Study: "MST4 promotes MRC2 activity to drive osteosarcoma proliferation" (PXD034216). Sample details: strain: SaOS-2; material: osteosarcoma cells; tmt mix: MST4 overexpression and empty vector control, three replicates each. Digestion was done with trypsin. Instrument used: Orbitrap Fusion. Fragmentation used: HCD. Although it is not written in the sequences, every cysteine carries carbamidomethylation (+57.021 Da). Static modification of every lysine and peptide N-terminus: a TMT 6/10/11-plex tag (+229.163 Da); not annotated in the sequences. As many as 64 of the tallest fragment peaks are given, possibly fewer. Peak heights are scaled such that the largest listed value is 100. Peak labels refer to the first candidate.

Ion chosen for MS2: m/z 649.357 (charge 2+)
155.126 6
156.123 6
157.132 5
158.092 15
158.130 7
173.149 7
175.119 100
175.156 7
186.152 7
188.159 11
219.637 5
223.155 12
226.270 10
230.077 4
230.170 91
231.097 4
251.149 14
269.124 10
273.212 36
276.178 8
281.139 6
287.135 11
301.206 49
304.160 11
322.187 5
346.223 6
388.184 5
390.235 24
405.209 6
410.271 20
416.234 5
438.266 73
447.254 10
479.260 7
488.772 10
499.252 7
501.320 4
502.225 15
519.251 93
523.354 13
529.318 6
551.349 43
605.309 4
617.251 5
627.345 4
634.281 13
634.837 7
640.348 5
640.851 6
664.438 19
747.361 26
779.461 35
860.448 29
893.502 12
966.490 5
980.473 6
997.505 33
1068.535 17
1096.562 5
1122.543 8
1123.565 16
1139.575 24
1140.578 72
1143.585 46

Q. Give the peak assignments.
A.
| m/z | ion |
|---|---|
| 175.119 | y1 +R |
| 304.160 | y2 +E |
| 405.209 | y3 +T |
| 519.251 | y4 +N |
| 634.281 | y5 +D |
| 747.361 | y6 +L |
| 860.448 | y7 +L |
| 997.505 | y8 +H |
| 499.252 | y8^2 |
| 301.206 | b1 +A |
| 438.266 | b2 +H |
| 551.349 | b3 +L |
| 664.438 | b4 +L |
| 779.461 | b5 +D |
| 390.235 | b5^2 |
| 893.502 | b6 +N |
| 447.254 | b6^2 |
| 158.092 | y1-NH3 |
| 287.135 | y2-NH3 |
| 388.184 | y3-NH3 |
| 502.225 | y4-NH3 |
| 617.251 | y5-NH3 |
| 980.473 | y8-NH3 |
| 488.772 | b7-H2O^2 |
| 273.212 | a1 |
| 410.271 | a2 |
| 523.354 | a3 |
| 640.348 | prec-H2O^2 |
| 223.155 | int. HL-CO |
| 230.077 | int. DN |
| 231.097 | int. TE |
| 251.149 | int. HL |
| 479.260 | int. HLLD |
| 230.170 | whole tag |
| 640.851 | prec-H2O^2 iso1 |

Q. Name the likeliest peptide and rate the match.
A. AHLLDNTER (firm)

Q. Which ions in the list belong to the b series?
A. b1, b2, b3, b4, b5 and b6.

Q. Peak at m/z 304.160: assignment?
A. m/z 304.160 corresponds to y2, i.e. the last 2 residues (ER), charge 1+.